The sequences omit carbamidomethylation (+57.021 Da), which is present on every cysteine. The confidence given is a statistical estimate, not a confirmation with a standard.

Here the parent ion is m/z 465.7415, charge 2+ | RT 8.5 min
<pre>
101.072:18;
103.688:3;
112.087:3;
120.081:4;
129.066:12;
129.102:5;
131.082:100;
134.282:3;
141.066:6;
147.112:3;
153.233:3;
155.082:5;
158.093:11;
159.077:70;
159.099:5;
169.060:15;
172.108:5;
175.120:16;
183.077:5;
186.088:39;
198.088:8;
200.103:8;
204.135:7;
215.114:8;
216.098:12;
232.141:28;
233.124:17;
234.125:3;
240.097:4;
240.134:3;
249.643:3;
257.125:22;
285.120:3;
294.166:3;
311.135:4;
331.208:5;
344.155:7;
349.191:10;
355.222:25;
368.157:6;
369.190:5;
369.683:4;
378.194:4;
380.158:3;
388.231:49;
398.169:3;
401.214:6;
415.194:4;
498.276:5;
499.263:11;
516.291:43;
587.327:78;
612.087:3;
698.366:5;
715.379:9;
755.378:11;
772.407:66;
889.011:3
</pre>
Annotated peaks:
ion	m/z
y1 +R	175.12
y2 +G	232.14
y3 +V	331.21
y4 +G	388.23
y5 +Q	516.29
y6 +A	587.33
y6^2+	294.17
y7 +Q	715.38
y8 +G	772.41
b2 +SA	159.08
b3 +G	216.10
b4 +Q	344.16
b5 +A	415.19
y1-NH3	158.09
y2-NH3	215.11
y5-NH3	499.26
y7-NH3	698.37
y8-NH3	755.38
y8-NH3^2+	378.19
b2-H2O	141.07
b3-H2O	198.09
b5-NH3	398.17
a2	131.08
int(AG)	129.07
int(QA-CO)	172.11
int(GQ)	186.09
int(QA)	200.10
int(AGQ)	257.13
imm(Q)	101.07
imm(R-NH3)	112.09
Potential peptides:
- SAGQAQGVGR (firm, 99%)
Modified residues: none | Elemental formula: C36H63N15O14 | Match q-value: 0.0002 | Peptide ends: one end was not made by the enzyme | Order taken from the database: S1-A2

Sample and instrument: For digestion, trypsin was used. Acquisition: HCD on Q Exactive HF.